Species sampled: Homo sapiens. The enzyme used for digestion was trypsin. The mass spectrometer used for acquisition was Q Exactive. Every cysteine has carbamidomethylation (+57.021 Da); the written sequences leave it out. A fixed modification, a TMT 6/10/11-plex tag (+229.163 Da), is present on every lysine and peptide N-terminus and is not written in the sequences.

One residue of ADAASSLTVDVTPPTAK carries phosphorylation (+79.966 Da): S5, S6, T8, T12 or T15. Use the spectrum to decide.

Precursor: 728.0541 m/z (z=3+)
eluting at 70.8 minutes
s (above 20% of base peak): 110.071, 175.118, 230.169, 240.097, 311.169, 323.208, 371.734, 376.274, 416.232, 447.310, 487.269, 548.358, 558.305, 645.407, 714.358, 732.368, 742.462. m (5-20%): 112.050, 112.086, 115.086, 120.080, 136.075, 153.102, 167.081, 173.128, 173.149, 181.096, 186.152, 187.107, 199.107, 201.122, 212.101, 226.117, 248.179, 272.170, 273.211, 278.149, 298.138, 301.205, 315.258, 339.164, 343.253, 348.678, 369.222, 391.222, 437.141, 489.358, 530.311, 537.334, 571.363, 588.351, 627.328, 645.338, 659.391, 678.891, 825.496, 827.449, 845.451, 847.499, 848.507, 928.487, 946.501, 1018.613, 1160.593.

The modified residue is T12: ADAASSLTVDVT(ph)PPTAK. The evidence from y(5)^2 at 371.734, y(4) at 645.407 and y(5) at 742.462 fits T12 and not T15. On the basis of b(8) at 946.501 and b(10) at 1160.593, the site that fits is T12, not T8. The fragment evidence, b(6) at 732.368, b(7) at 845.451 and b(10) at 1160.593, agrees with T12 but not with S6.

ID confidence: almost certain, 99%
Ions assigned: 376.27 = y(1), 447.31 = y(2), 548.36 = y(3), 645.41 = y(4), 323.21 = y(4)^2, 742.46 = y(5), 371.73 = y(5)^2, 301.21 = b(1), 416.23 = b(2), 487.27 = b(3), 558.31 = b(4), 645.34 = b(5), 732.37 = b(6), 845.45 = b(7), 946.50 = b(8), 1160.59 = b(10), 825.50 = y(6)-H3PO4, 627.33 = b(5)-H2O, 714.36 = b(6)-H2O, 827.45 = b(7)-H2O, 928.49 = b(8)-H2O, 273.21 = a(1), 530.31 = a(4), 173.13 = internal SL-CO, 181.10 = internal PT-H2O, 199.11 = internal PT, 201.12 = internal SL, 230.17 = tag ion